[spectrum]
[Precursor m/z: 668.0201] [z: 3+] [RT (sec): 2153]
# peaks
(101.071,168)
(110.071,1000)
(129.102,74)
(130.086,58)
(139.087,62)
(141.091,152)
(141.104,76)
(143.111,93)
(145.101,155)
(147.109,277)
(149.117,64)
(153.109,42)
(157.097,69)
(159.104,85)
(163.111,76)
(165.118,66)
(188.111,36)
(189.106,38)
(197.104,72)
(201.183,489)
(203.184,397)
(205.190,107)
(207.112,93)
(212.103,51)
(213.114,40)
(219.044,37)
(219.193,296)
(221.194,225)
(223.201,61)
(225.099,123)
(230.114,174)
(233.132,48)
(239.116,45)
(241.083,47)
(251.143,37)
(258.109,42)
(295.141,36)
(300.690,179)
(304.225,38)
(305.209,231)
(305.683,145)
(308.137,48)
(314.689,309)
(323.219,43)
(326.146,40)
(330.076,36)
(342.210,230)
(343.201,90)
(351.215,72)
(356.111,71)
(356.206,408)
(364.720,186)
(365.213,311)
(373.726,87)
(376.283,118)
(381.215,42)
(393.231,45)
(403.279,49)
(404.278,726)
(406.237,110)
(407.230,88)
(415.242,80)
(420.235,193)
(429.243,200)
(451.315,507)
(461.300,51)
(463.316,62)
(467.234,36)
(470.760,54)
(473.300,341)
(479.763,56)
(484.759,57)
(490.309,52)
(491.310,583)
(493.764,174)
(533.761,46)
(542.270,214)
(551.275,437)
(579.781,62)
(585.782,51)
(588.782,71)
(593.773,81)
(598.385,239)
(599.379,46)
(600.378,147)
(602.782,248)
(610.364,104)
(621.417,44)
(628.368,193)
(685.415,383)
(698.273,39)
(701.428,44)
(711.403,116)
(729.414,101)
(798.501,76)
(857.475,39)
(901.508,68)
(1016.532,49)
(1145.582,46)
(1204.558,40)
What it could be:
#1 [+304.2054]-VSHTQEDCLSFK[+304.2054] - very strong
Modified residues: an iTRAQ 8-plex tag on the N-terminus and an iTRAQ 8-plex tag on K12 | Formula: C73[13C]14H140N22[15N]2O27S | Share of listed intensity explained: 62% | Backbone bonds with an ion: 11 of 11
Ion assignments: 451.315 y1 +K[+304.2054], 598.385 y2 +F, 685.415 y3 +S, 798.501 y4 +L, 901.508 y5 +C, 1016.532 y6 +D, 1145.582 y7 +E, 404.278 b1 +[+304.2054]-V, 491.310 b2 +S, 628.368 b3 +H, 314.689 b3²⁺, 729.414 b4 +T, 365.213 b4²⁺, 857.475 b5 +Q, 429.243 b5²⁺, 493.764 b6²⁺ +E, 551.275 b7²⁺ +D, 1204.558 b8 +C, 602.782 b8²⁺, 473.300 b2-H2O, 610.364 b3-H2O, 305.683 b3-H2O²⁺, 711.403 b4-H2O, 356.206 b4-H2O²⁺, 420.235 b5-H2O²⁺, 484.759 b6-H2O²⁺, 542.270 b7-H2O²⁺, 593.773 b8-H2O²⁺, 376.283 a1, 463.316 a2, 600.378 a3, 197.104 internal SH-CO, 212.103 internal TQ-H2O, 219.044 internal DC, 225.099 internal SH, 230.114 internal TQ, 258.109 internal QE, 308.137 internal SHT-H2O, 326.146 internal SHT, 101.071 immonium Q, 110.071 immonium H, 305.209 cleaved tag

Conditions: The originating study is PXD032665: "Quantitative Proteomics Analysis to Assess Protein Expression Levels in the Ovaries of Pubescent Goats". Sample from Capra hircus. The digestion used trypsin. Instrument: Q Exactive HF.